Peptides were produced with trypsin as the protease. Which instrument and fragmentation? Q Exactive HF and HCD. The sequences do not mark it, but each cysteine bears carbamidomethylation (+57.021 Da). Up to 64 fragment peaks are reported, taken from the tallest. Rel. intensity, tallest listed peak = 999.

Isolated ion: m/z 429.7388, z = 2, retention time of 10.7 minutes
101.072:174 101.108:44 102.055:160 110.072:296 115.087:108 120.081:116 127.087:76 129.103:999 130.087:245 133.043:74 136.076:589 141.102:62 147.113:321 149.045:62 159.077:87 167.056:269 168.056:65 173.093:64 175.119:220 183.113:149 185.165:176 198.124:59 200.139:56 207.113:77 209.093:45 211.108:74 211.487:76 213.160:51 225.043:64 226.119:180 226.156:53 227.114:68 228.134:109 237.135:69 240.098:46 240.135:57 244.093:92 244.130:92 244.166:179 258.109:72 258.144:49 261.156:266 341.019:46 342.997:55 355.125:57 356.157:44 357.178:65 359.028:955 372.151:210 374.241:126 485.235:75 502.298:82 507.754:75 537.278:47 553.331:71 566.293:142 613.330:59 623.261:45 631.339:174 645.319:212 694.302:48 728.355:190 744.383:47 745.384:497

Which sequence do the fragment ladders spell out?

At charge 2+, a precursor m/z of 429.7388 gives a neutral mass of 857.463 Da.

y series | from C-terminus | start H2O + H+ (19.018):
y1 147.113: +128.095 = K
y2 261.156: +114.043 = N
y3 374.241: +113.085 = L/I
y4 502.298: +128.057 = Q
y5 631.339: +129.041 = E
y6 745.384: +114.045 = N
Spacing between the final y ion and MH+: 113.09 = L/I

b ladder, read from the N-terminal end, beginning with a proton (1.007):
b2 228.134: +227.127 = a gap (could be A + R, or L/I + N, or Q + V, in either order)
b3 357.178: +129.044 = E
b4 485.235: +128.057 = Q
Interval from the last b ion to the full peptide (MH+ less H2O): 355.22 = a gap of unknown composition

Answer: the peptide is INEQINK, with calculated mass 857.461 Da. The steps do not tell L from I, so the letters chosen there are not shown by the ladders.

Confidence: near certain, 98%
Identified fragments:
y1-H2O	129.103
y6	745.384
y1	147.113
y2	261.156
y1-NH3	130.087
internal-NEQ	372.151
y6-NH3	728.355
immonium Q	101.072
y5	631.339
immonium E	102.055
y3	374.241
b2	228.134
y2-NH3	244.130
y4	502.298
b4	485.235
b2-NH3	211.108
b3	357.178
y5-H2O	613.330
a2	200.139
immonium K	101.108